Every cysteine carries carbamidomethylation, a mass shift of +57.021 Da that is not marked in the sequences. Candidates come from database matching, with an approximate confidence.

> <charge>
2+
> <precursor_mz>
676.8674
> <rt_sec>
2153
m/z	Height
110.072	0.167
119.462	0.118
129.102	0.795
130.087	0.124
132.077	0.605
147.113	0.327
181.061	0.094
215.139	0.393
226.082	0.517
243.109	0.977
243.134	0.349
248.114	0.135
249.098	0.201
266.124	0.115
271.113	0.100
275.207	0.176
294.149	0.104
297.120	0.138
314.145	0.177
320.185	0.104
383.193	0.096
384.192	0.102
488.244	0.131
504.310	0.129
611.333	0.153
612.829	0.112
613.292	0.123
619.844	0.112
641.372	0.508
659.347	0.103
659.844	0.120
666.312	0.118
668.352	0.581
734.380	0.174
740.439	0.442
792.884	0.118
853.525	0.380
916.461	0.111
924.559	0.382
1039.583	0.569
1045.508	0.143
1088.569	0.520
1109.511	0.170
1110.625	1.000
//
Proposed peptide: NQADALVHQTKK
Assignment confidence: firm, 99%
Modified residues: none | Formula: C57H97N19O19 | Theoretical neutral mass: 1351.7208 Da | Explained intensity: 65% | Cleavages seen: 10 of 11 | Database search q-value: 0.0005 | Measured neutral mass: 1351.720 Da
Explained peaks: 147.11 [y1], 275.21 [y2], 504.31 [y4], 641.37 [y5], 740.44 [y6], 853.53 [y7], 924.56 [y8], 1039.58 [y9], 1110.63 [y10], 619.84 [y11(2+)], 243.11 [b2], 314.15 [b3], 613.29 [b6], 129.10 [y1-H2O], 130.09 [y1-NH3], 611.33 [y11-NH3(2+)], 226.08 [b2-NH3], 297.12 [b3-NH3], 668.35 [precursor-NH3(2+)], 266.12 [internal-HQ], 110.07 [immonium H]

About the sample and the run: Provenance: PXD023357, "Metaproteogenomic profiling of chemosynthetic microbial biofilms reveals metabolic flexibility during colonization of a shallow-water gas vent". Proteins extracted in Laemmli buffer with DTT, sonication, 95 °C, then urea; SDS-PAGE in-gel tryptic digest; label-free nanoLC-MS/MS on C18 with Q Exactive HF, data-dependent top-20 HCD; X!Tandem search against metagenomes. Recorded for this sample: organism: microbial mat metagenome (Epsilon- and Gammaproteobacteria); material: filamentous microbial biofilm; setting: shallow-water marine gas vent, about 3 m depth; extract: total protein, Laemmli buffer and urea, in-gel trypsin digest; method: label-free nanoLC-MS/MS, C18, Q Exactive HF, data-dependent acquisition. Protease: trypsin.